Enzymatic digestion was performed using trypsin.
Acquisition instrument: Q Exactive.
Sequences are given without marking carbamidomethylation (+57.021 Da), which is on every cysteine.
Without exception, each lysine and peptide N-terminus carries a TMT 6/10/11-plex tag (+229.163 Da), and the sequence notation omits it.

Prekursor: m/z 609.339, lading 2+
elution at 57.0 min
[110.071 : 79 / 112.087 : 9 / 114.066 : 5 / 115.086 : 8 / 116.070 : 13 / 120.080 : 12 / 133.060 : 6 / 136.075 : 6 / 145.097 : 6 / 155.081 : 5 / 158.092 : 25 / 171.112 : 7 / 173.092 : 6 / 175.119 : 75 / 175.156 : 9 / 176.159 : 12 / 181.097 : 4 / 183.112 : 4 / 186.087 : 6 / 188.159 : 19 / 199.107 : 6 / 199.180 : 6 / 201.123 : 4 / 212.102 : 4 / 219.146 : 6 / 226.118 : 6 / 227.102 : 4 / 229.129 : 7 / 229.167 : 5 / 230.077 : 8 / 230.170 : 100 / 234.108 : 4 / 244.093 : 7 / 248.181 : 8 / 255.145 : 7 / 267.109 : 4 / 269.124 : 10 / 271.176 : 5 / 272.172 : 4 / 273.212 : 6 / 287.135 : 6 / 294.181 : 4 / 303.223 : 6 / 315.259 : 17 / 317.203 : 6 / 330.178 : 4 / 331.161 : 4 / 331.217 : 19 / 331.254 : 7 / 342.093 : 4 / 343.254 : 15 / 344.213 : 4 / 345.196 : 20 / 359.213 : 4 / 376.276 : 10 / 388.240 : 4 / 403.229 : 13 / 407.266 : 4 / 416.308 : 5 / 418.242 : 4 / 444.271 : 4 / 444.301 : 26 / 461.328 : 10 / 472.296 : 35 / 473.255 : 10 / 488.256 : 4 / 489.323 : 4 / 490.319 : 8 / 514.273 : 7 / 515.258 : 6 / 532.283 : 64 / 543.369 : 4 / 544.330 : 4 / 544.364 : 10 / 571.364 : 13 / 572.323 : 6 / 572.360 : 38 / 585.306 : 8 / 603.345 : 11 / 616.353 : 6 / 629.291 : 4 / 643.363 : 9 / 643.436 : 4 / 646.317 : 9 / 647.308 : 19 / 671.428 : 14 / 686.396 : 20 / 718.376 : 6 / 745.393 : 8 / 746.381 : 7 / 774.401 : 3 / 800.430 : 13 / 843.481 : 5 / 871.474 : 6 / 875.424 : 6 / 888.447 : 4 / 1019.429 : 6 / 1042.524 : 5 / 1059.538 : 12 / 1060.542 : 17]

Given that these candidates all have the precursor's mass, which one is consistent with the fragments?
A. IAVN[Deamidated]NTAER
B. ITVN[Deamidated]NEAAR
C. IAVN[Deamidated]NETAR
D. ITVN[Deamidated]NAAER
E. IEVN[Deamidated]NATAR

Candidate E: IEVN[Deamidated]NATAR. In terms of matched b and y ions, the counts are 4 for A, 5 for B, 4 for C, 6 for D and 12 for E.

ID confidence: 99%
Ions assigned: 112.09 = R-NH3 immonium; 158.09 = y1-NH3; 175.12 = y1; 229.13 = y2-NH3; 230.17 = intact tag; 269.12 = internal-NAT-H2O; 287.14 = internal-NAT; 315.26 = a1; 330.18 = y3-NH3; 343.25 = b1; 418.24 = y4; 444.30 = a2; 472.30 = b2; 514.27 = y5-H2O; 515.26 = y5-NH3; 532.28 = y5; 543.37 = a3; 571.36 = b3; 629.29 = y6-H2O; 647.31 = y6; 686.40 = b4; 746.38 = y7; 800.43 = b5; 843.48 = a6; 871.47 = b6; 875.42 = y8